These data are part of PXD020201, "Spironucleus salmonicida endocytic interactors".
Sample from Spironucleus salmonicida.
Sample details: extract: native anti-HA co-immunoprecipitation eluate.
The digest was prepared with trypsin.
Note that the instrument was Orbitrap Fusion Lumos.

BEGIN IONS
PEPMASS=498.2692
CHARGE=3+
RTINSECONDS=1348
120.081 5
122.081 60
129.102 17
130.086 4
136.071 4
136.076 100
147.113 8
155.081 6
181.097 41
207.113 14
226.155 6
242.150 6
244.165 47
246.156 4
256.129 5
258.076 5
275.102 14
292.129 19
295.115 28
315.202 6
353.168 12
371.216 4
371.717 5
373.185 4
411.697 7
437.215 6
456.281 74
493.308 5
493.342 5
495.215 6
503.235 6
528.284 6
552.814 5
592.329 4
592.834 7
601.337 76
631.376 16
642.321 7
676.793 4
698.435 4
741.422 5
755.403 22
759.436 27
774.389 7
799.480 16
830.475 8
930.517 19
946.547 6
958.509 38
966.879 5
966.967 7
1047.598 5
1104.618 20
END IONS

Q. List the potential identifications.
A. YQPGTFTNRLAPK (secure, 99%)

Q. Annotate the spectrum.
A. F immonium (120.081), y1-H2O (129.102), y1-NH3 (130.086), Y immonium (136.076), y1 (147.113), internal PG (155.081), y2-H2O (226.155), y2 (244.165), internal PGT (256.129), b2-NH3 (275.102), b2 (292.129), y3 (315.202), y10(2+) (552.814), y11-H2O(2+) (592.329), y11(2+) (601.337), y6 (698.435), y7 (799.480), y8 (946.547), y9 (1047.598), y10 (1104.618)

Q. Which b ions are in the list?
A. b2.

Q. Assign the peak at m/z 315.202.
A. m/z 315.202 represents y3, namely the last 3 residues (APK), charge 1+.